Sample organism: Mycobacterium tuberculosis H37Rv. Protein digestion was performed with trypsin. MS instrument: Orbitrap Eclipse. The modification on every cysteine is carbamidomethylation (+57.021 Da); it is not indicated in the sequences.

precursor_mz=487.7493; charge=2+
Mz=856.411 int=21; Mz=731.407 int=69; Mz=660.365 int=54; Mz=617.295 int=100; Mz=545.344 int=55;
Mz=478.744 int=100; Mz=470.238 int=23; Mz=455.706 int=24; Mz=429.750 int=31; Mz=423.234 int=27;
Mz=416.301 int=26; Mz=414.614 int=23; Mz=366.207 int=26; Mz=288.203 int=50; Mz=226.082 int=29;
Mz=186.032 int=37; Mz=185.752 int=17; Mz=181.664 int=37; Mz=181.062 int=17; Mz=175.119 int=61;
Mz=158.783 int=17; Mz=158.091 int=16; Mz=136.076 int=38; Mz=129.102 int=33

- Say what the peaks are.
  175.119 = y1 +R, 288.203 = y2 +I, 416.301 = y3 +K, 545.344 = y4 +E, 660.365 = y5 +D, 731.407 = y6 +A, 366.207 = y6++, 423.234 = y7++ +N, 158.091 = y1-NH3, 226.082 = b2-H2O, 478.744 = precursor-H2O++

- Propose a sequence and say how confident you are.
  ENADEKIR
Conf.: 0.99

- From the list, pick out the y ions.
  y1, y2, y3, y4, y5, y6 and y7.

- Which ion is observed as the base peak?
  Peak m/z 478.744 -> precursor-H2O++: the whole peptide after loss of water.

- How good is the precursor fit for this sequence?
  The expected m/z is 487.7487, making the error +1.2 ppm.

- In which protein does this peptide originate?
  Ribonucleoside-diphosphate reductase subunit alpha (nrdE, P9WH75), residues 286 to 293.